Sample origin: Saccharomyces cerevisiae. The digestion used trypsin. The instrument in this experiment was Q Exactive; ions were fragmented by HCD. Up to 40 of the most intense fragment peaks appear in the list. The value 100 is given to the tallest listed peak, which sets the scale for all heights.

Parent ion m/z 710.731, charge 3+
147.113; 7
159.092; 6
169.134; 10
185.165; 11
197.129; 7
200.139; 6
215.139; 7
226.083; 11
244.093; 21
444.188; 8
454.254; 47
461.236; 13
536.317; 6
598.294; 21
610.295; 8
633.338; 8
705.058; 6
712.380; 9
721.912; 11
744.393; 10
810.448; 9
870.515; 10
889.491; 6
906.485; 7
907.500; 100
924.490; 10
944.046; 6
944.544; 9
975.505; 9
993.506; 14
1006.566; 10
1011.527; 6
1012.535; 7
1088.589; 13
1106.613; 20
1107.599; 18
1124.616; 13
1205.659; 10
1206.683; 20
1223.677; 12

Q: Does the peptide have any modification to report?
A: Nope.

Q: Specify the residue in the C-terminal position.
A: Lysine, i.e. K.

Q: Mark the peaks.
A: 147.113 y1, 461.236 y4, 598.294 y5, 810.448 y7, 907.500 y8, 454.254 y8 2+, 1006.566 y9, 1206.683 y11, 721.912 y13 2+, 870.515 y16 2+, 944.046 y17 2+, 244.093 b2, 924.490 b8, 1011.527 b9, 1124.616 b10, 1223.677 b11, 889.491 y8-H2O, 226.083 b2-H2O, 444.188 b4-H2O, 906.485 b8-H2O, 993.506 b9-H2O, 1205.659 b11-H2O, 705.058 parent-NH3 3+, 169.134 int(VP-CO), 197.129 int(VP), 633.338 int(PVIHGE), 944.544 y17 2+ iso1, 1012.535 b9 iso1

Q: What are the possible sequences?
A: ENFALIHVSLVPVIHGEQK (confidence 99%)

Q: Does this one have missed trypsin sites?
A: Missed sites: 0.

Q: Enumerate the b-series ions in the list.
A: b2, b8, b9, b10 and b11.

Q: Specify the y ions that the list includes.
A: y1, y4, y5, y7, y8, y9, y11, y13, y16 and y17.

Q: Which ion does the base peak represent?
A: That peak, m/z 907.500, is y8: the last 8 residues (PVIHGEQK), charge 1+.